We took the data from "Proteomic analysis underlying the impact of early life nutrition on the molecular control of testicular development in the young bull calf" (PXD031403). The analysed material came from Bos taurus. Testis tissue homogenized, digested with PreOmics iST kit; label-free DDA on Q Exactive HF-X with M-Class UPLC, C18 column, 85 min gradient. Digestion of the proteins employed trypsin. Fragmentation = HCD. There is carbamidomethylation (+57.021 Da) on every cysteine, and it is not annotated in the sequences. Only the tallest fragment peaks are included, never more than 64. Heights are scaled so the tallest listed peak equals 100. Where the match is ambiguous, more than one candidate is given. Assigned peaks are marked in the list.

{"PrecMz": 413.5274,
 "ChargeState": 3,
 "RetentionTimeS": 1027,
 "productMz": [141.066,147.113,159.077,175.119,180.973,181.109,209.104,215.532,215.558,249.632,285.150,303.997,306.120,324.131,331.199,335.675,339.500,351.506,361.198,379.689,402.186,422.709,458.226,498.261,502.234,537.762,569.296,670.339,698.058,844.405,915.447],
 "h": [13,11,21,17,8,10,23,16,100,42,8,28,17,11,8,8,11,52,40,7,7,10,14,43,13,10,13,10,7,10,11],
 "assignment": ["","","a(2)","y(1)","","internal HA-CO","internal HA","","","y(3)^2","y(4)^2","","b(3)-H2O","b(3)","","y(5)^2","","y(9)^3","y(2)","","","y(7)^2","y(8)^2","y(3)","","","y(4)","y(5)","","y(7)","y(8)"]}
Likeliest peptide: GEHASSTAHWR (prob. 99%)
PTMs: none; Precursor mass error: +1.2 ppm; Backbone bonds with an ion: 8 of 10; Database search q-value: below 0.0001; Source protein: Aminopeptidase (ERAP1, A0AAA9S835); Organism: Bos taurus; Precursor neutral mass: 1237.560 Da; Order not shown by the fragments: G1-E2